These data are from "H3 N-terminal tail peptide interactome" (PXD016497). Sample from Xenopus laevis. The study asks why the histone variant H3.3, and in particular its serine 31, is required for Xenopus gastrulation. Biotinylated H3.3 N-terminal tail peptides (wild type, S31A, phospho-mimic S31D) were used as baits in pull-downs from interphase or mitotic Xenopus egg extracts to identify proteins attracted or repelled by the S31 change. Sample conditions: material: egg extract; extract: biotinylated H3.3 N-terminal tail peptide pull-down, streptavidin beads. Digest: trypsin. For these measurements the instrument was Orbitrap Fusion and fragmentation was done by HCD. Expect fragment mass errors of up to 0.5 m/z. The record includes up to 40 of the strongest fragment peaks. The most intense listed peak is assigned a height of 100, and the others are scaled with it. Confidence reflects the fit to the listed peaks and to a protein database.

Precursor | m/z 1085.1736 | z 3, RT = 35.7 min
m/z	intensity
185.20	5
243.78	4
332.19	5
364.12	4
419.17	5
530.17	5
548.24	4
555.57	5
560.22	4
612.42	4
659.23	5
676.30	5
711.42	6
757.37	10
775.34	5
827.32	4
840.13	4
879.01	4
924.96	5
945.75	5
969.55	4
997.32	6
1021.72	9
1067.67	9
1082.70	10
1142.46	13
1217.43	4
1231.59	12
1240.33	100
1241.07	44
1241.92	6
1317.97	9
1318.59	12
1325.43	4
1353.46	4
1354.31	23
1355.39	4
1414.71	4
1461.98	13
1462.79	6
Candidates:
- AIM[+15.9949]SEAGVPVIEGYHGDDQSDQHLKEQAGR | probable, 90%
Elemental formula: C136H213N41O50S | Calculated monoisotopic mass: 3252.5106 Da | Intensity explained: 48% | Bond coverage: 9 of 29 | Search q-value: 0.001 | Order not shown by the fragments: A1-I2, P9-V10, I11-K25, E26-R30
Fragment ions: 560.22 = y5; 1142.46 = y20^2; 1240.33 = y22^2; 1318.59 = y24^2; 945.75 = y26^3; 1461.98 = y27^2; 185.20 = b2; 332.19 = b3; 419.17 = b4; 548.24 = b5; 676.30 = b7; 775.34 = b8; 530.17 = b5-18; 757.37 = b8-18